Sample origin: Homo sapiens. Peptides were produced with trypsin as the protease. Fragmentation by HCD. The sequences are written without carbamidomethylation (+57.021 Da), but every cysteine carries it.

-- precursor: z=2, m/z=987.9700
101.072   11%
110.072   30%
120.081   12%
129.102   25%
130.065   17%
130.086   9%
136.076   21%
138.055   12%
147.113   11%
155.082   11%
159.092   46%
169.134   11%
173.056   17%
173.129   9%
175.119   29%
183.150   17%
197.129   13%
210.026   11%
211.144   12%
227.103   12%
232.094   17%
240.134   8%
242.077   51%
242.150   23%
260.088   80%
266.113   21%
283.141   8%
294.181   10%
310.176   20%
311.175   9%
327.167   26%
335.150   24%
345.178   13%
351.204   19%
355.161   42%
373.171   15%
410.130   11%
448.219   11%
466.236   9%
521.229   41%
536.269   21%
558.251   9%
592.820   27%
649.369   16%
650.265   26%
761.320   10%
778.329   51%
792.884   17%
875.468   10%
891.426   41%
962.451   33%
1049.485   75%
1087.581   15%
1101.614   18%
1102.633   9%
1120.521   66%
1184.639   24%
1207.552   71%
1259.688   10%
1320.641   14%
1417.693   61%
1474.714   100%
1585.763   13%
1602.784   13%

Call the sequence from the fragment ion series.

The precursor has m/z 987.9700 and charge 2+, which gives a neutral mass of 1973.925 Da.

The y series goes from the C-terminus, and its starting value is water plus a proton (19.018):
y1 175.119: +156.101 = R
y2 335.150: +160.031 = C(+57.02)
y3 521.229: +186.079 = W
y4 650.265: +129.036 = E
y5 778.329: +128.064 = Q
y6 891.426: +113.097 = L/I
y7 962.451: +71.025 = A
y8 1049.485: +87.034 = S
y9 1120.521: +71.036 = A
y10 1207.552: +87.031 = S
y11 1320.641: +113.089 = L/I
y12 1417.693: +97.052 = P
y13 1474.714: +57.021 = G
y14 1602.784: +128.070 = Q
Last y ion to whole peptide (MH+): 372.15 = a mass that would fit W + W

b series, read from the N-terminus, beginning at a proton (1.007):
b2 173.056: +172.049 = a gap that may be D + G (this step gives no order)
b3 260.088: +87.032 = S
b4 373.171: +113.083 = L/I
b6 558.251: +185.080 = a gap that may be A + N, or G + Q (this step gives no order)

Together the steps give [gap 172.049]SLQGPLSASALQEWCR, with each open stretch written as its mass. Any L could be I.

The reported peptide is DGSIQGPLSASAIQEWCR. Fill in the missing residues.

Gap 172.049 -> DG (172.048)
Its calculated mass is 1973.927 Da, and the precursor gives 1973.925.

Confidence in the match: very high
Fragment matches: 1474.714 -> y13, 260.088 -> b3, 1049.485 -> y8, 1207.552 -> y10, 1120.521 -> y9, 1417.693 -> y12, 242.077 -> b3-H2O, 778.329 -> y5, 159.092 -> Imm-W, 355.161 -> b4-H2O, 891.426 -> y6, 521.229 -> y3, 962.451 -> y7, 175.119 -> y1, 650.265 -> y4, 335.150 -> y2, 242.150 -> internal IQ, 173.056 -> b2, 792.884 -> y14-H2O²⁺, 232.094 -> a3, 183.150 -> internal PL-CO, 373.171 -> b4, 1320.641 -> y11, 345.178 -> a4, 1602.784 -> y14, 211.144 -> internal PL, 101.072 -> Imm-Q, 155.082 -> internal GP, 558.251 -> b6, 283.141 -> internal QGP